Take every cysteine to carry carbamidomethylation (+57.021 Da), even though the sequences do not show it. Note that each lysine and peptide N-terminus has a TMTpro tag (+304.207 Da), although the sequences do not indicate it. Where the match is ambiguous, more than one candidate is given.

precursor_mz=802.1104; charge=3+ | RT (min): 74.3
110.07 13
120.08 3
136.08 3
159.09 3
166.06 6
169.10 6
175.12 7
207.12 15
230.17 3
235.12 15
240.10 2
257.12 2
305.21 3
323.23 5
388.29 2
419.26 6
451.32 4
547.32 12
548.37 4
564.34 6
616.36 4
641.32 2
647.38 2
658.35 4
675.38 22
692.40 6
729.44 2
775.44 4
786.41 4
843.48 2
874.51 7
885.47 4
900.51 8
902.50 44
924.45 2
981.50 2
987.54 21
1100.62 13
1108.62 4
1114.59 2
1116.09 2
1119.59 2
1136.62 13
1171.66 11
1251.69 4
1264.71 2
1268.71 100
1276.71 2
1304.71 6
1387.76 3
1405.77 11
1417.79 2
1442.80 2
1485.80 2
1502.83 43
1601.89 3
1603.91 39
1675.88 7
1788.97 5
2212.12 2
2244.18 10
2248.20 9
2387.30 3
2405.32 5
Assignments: 110.07: imm. H | 159.09: imm. W | 169.10: int. PA | 175.12: y1 | 207.12: int. PH-CO | 235.12: int. PH | 257.12: int. QQ | 305.21: whole tag | 419.26: b1 | 547.32: b2 | 616.36: y5 | 647.38: a3 | 658.35: b3-NH3 | 675.38: b3 | 729.44: y6 | 786.41: b4-NH3 | 843.48: y7 | 874.51: a5 | 885.47: b5-NH3 | 900.51: y8 | 902.50: b5 | 987.54: y9 | 1100.62: y10 | 1108.62: a7 | 1119.59: b7-NH3 | 1136.62: b7 | 1171.66: y11 | 1251.69: y12-NH3 | 1268.71: y12 | 1276.71: a9 | 1304.71: b9 | 1387.76: y13-H2O | 1405.77: y13 | 1417.79: b10 | 1485.80: y14-NH3 | 1502.83: y14 | 1601.89: y15 | 1675.88: b13 | 1788.97: b14
Putative peptide: NQQQVPHPAISGNIWAALR
Conf.: confident, 99%
Mods: only the fixed ones
Elemental formula: C101[13C]7H171N31[15N]2O29
Calculated monoisotopic mass: 2403.3096 Da
Precursor mass error: -0.1 ppm
Explained intensity: 77%
Bonds covered: 15 of 18
Measured neutral mass: 2403.309 Da

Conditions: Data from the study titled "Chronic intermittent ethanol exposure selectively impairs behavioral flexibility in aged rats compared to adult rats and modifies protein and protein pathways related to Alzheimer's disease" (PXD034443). Organism of origin: Rattus norvegicus. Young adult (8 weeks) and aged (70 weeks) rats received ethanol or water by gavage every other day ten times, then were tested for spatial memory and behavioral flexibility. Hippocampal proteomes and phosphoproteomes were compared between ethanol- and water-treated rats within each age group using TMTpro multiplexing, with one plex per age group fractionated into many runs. The sample: material: hippocampus; time: young adult (8 weeks old at start); tmt mix: ethanol gavage and water gavage rats; fraction: 10. Cleavage enzyme: trypsin. Instrument: Q Exactive HF.